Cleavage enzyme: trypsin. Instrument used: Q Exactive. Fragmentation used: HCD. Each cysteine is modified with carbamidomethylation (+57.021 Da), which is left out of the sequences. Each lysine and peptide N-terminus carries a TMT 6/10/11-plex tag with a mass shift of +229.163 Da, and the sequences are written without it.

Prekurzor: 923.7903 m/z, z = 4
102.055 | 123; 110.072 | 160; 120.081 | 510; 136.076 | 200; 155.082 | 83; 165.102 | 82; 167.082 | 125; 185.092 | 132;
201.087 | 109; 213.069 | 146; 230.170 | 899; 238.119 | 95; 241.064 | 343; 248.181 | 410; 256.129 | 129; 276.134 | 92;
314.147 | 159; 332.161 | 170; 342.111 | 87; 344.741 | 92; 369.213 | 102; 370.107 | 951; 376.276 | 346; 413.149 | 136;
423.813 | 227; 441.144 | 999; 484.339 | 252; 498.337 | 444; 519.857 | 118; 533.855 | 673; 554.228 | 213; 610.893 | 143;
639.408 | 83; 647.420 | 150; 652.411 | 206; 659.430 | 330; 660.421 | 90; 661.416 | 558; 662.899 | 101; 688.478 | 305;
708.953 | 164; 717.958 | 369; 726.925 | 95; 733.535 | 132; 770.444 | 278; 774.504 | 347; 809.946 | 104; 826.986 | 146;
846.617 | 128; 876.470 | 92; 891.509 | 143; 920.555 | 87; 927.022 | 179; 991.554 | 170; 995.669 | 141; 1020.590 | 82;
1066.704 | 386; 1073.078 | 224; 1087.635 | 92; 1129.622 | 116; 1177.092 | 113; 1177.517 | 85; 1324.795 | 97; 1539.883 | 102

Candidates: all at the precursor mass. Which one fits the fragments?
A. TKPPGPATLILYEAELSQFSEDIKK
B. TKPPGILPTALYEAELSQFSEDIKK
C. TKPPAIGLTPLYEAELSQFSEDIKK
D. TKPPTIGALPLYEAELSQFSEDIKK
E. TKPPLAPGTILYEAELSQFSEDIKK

E, that is, TKPPLAPGTILYEAELSQFSEDIKK. Matches among the b and y ions: 22 for A, 21 for B, 23 for C, 21 for D and 27 for E.

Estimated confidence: secure, 99%
Assigned peaks: 102.055 Imm-E, 120.081 Imm-F, 136.076 Imm-Y, 155.082 int(PG), 201.087 int(EA), 230.170 whole tag, 238.119 int(PGT-H2O), 256.129 int(PGT), 276.134 int(QF), 344.741 b(2)(2+), 369.213 int(PGTI), 376.276 y(1), 423.813 y(3)(2+), 498.337 b(5)(2+), 533.855 b(6)(2+), 610.893 b(8)(2+), 652.411 b(9)-H2O(2+), 661.416 b(9)(2+), 662.899 y(7)(2+), 688.478 b(2), 708.953 b(10)-H2O(2+), 717.958 b(10)(2+), 726.925 y(8)(2+), 733.535 y(2), 770.444 y(9)(2+), 774.504 b(11)(2+), 826.986 y(10)(2+), 846.617 y(3), 891.509 y(11)(2+), 920.555 b(13)(2+), 927.022 y(12)(2+), 991.554 y(13)(2+), 995.669 b(5), 1020.590 b(15)(2+), 1066.704 b(6), 1073.078 y(14)(2+), 1129.622 y(15)(2+), 1324.795 y(7), 1539.883 y(9)